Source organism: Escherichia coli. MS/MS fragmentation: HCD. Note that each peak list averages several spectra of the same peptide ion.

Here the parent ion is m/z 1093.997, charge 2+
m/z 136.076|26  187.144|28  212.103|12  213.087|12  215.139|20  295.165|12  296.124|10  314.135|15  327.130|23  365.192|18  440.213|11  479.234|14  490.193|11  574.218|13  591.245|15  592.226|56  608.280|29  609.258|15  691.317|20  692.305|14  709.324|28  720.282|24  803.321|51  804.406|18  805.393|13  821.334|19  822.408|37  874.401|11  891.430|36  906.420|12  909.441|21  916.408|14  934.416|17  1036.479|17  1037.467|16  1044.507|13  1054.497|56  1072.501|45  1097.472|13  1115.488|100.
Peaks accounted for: 295.165 (y2 +LY) | 1115.488 (y9) | 365.192 (b3 +LNH) | 479.234 (b4 +N) | 608.280 (b5 +E) | 709.324 (b6 +T) | 822.408 (b7 +L) | 909.441 (b8 +S) | 1072.501 (b9 +Y) | 1097.472 (y9-H2O) | 691.317 (b6-H2O) | 692.305 (b6-NH3) | 804.406 (b7-H2O) | 891.430 (b8-H2O) | 1054.497 (b9-H2O) | 1044.507 (a9) | 187.144 (internal TL-CO) | 213.087 (internal PN(deam)) | 215.139 (internal TL) | 296.124 (internal PN(deam)T-H2O) | 314.135 (internal PN(deam)T) | 592.226 (internal PN(deam)TYD) | 720.282 (internal PN(deam)TYDQ) | 136.076 (immonium Y)
Call: LNHNETLSYPN(deam)TYDQTLY, probability 0.99
PTMs: deamidation on N11
Elemental formula: C97H139N23O35
Theoretical neutral mass: 2185.9804 Da
Explained intensity: 71%
Backbone bonds with an ion: 8 of 17
From protein: Fructose-bisphosphate aldolase class 1 (fbaB, P0A991)
Protein positions: 133-150
Residues the ladder does not order: L1-H3, P10-T16, L17-Y18